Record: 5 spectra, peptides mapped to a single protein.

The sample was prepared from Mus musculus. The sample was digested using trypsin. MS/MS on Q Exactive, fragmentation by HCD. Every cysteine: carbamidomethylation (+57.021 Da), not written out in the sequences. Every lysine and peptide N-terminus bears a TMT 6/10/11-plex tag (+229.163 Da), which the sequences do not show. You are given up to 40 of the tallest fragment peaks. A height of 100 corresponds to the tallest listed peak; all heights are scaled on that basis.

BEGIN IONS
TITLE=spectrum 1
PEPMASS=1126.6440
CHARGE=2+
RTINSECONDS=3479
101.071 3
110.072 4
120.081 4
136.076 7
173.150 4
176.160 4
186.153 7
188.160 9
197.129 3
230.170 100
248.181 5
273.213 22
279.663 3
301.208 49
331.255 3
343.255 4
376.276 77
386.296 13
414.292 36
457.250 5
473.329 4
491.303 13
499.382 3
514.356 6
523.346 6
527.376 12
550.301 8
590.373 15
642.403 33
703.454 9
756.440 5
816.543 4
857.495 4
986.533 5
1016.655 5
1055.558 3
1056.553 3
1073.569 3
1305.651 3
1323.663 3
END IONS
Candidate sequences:
1. AIIDNTESYSLLIVDK [high, 99%]
Explained peaks:
mz,ion
136.076,imm. Y
230.170,cleaved tag
273.213,a1
301.208,b1
376.276,y1
386.296,a2
414.292,b2
491.303,y2
499.382,a3
527.376,b3
590.373,y3
642.403,b4
703.454,y4
756.440,b5
816.543,y5
857.495,b6
986.533,b7
1016.655,y7
1055.558,b8-H2O
1056.553,b8-H2O isotope
1073.569,b8
1305.651,b10-H2O
1323.663,b10

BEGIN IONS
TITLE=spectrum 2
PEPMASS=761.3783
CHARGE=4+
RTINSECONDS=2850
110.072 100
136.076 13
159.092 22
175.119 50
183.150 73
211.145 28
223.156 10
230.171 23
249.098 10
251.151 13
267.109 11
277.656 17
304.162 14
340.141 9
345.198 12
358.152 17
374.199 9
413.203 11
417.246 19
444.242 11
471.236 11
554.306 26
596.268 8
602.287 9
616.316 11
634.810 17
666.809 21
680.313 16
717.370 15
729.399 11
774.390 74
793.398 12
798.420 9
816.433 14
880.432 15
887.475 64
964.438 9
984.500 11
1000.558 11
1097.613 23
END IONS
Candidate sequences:
1. DSM(+15.99)TISWHEPLSDGGSPILGYHIER [high, 99%]
Explained peaks:
mz,ion
110.072,imm. H
136.076,imm. Y
159.092,imm. W
175.119,y1
183.150,int(PL-CO)
211.145,int(PL)
223.156,int(HI-CO)
230.171,cleaved tag
249.098,int(HE-H2O)
251.151,int(HI)
267.109,int(HE)
277.656,y4++
304.162,y2
345.198,b1
358.152,int(GYH)
413.203,int(PLSD)
417.246,y3
444.242,y7++
471.236,int(LGYH)
554.306,y4
602.287,b8++
616.316,b4-CH4SO
666.809,b9++
680.313,b4
717.370,y5
729.399,b5-CH4SO
774.390,y6
793.398,b5
798.420,y15-H2O++
816.433,b6-CH4SO
880.432,b6
887.475,y7
964.438,b16-H2O++
1000.558,y8
1097.613,y9

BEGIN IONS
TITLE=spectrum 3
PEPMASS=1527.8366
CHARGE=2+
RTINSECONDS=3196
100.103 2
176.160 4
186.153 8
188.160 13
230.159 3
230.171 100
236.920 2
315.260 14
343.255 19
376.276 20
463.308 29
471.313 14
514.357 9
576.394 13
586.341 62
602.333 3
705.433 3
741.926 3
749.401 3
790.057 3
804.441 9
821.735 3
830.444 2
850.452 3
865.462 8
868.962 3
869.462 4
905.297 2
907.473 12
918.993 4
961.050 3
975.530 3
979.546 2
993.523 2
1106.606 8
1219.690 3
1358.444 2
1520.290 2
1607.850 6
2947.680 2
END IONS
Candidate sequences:
1. LQDYTGVEKDEVILQCEISK [high, 99%]
Explained peaks:
mz,ion
230.171,cleaved tag
315.260,a1
343.255,b1
376.276,y1
463.308,y2
471.313,b2
576.394,y3
586.341,b3
602.333,int(EKD)
705.433,y4
749.401,b4
804.441,b10++
850.452,b5
865.462,y5
868.962,b11++
869.462,b11++ isotope
907.473,b6
993.523,y6
1106.606,y7
1219.690,y8
1607.850,b10

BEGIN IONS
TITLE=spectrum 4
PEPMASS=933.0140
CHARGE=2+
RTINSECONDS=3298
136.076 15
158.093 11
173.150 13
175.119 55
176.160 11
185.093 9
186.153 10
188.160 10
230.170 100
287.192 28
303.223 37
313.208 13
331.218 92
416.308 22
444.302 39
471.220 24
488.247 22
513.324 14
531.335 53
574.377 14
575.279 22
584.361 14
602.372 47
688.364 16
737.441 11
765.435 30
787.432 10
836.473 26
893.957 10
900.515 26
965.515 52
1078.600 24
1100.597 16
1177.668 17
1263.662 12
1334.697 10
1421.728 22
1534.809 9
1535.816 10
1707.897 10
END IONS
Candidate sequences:
1. TISAYAELVISPSER [high, 99%]
Explained peaks:
mz,ion
136.076,imm. Y
158.093,y1-NH3
175.119,y1
185.093,int(SP)
230.170,cleaved tag
303.223,a1
331.218,b1
416.308,a2
444.302,b2
471.220,y4-NH3
488.247,y4
513.324,b3-H2O
531.335,b3
574.377,a4
575.279,y5
584.361,b4-H2O
602.372,b4
688.364,y6
737.441,a5
765.435,b5
787.432,y7
836.473,b6
900.515,y8
965.515,b7
1078.600,b8
1100.597,y10
1177.668,b9
1263.662,y11
1334.697,y12
1421.728,y13
1534.809,y14
1535.816,y14 isotope

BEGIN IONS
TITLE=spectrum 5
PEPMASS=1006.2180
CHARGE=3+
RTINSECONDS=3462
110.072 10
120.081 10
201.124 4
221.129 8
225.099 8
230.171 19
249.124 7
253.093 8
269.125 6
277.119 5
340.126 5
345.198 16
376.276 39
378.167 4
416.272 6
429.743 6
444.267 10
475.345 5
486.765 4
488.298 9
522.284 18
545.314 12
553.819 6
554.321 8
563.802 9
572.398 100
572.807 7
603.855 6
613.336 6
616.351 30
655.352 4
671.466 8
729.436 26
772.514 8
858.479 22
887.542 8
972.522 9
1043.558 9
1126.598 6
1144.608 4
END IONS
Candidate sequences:
1. DVTALENATVTFEVSVSHDTVPVK [high, 99%]
Explained peaks:
mz,ion
110.072,imm. H
120.081,imm. F
201.124,int(VT)
221.129,int(TF-CO)
225.099,int(SH)
230.171,cleaved tag
249.124,int(TF)
253.093,int(HD)
277.119,int(FE)
340.126,int(SHD)
345.198,b1
376.276,y1
378.167,int(TFE)
416.272,a2
444.267,b2
475.345,y2
545.314,b3
572.398,y3
616.351,b4
671.466,y4
729.436,b5
772.514,y5
858.479,b6
887.542,y6
972.522,b7
1043.558,b8
1126.598,b9-H2O
1144.608,b9

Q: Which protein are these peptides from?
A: Titin (Ttn, A2ASS6).